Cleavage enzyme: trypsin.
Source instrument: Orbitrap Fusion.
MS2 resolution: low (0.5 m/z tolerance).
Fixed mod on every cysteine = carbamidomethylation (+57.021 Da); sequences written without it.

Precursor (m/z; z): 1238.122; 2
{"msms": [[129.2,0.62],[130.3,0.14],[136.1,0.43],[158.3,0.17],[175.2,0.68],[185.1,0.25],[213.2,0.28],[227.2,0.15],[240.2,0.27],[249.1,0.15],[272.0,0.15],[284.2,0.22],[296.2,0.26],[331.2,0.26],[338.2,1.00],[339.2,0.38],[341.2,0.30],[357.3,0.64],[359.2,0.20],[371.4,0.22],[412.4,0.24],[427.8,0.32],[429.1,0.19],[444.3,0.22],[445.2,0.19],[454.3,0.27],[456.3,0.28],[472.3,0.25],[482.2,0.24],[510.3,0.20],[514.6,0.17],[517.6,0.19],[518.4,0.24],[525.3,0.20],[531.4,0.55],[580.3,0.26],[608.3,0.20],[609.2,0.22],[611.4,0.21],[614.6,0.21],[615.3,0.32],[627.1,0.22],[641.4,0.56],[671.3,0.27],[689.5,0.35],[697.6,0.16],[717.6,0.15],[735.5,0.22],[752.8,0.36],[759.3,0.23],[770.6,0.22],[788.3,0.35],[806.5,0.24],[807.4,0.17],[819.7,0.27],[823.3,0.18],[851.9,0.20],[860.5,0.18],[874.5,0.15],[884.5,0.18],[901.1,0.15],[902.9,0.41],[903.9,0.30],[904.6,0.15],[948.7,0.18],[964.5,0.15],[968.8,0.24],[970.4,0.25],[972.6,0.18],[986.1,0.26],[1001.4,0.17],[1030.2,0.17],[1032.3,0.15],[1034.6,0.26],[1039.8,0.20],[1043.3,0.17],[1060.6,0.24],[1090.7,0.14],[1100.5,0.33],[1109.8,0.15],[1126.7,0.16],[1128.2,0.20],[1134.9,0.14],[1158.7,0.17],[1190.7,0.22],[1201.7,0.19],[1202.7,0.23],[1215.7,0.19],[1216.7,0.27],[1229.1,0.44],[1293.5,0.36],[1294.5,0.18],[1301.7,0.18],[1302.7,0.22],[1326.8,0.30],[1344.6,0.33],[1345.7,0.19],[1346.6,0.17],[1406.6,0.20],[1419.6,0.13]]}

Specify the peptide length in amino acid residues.
The peptide is 22 residues long.

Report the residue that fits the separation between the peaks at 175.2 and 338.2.
A residue mass of 163.1, that of tyrosine (Y), matches the observed gap of 163.0.

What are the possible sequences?
EKVVNTVLADLGHETLDTSDYR (99%)

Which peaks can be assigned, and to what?
175.2 y1, 338.2 y2, 641.4 y5, 970.4 y8, 1293.5 y11, 1406.6 y12, 902.9 y16++, 1109.8 y20++, 357.3 b3, 456.3 b4, 770.6 b7, 240.2 b2-H2O, 1229.1 prec-H2O++, 136.1 Y immonium, 1294.5 y11 isotope

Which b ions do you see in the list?
b3, b4 and b7.

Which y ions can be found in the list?
y1, y2, y5, y8, y11, y12, y16 and y20.

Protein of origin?
S-adenosylmethionine synthase (metK, A0QWT3), residues 217 to 238.